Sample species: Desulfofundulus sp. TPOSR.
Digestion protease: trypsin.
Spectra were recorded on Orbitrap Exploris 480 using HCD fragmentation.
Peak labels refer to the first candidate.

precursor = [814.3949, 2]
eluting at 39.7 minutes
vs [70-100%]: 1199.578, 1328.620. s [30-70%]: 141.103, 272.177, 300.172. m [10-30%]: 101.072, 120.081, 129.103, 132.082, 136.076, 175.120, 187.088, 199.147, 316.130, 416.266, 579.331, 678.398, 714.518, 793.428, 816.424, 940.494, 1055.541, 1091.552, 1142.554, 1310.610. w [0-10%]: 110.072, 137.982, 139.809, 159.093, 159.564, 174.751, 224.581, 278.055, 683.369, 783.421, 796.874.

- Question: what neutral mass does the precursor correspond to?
  Evaluating 2 × (m/z − 1.00728) gives 1626.775 Da.

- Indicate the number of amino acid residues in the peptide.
  A total of 14 residues.

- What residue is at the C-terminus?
  It is arginine (R).

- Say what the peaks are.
  120.08  immonium F
136.08  immonium Y
159.09  immonium W
175.12  y(1)
272.18  a(2)
300.17  b(2)
316.13  internal WE
416.27  y(4)
579.33  y(5)
678.40  y(6)
793.43  y(7)
940.49  y(8)
1142.55  y(10)
1199.58  y(11)
1310.61  y(12)-H2O
1328.62  y(12)

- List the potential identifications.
  LWEGSDFDVYGALR
Match confidence: 99%

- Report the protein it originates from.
  ATP-binding protein (SAMN02745219_01082, A0A1M6E0A6, Desulfofundulus thermosubterraneus), residues 477 to 490.

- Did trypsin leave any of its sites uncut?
  There are none.

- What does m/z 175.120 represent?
  Ion: y(1). m/z: 175.120. Corresponds to the last residue (R), charge 1+.

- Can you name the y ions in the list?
  y1, y4, y5, y6, y7, y8, y10, y11 and y12.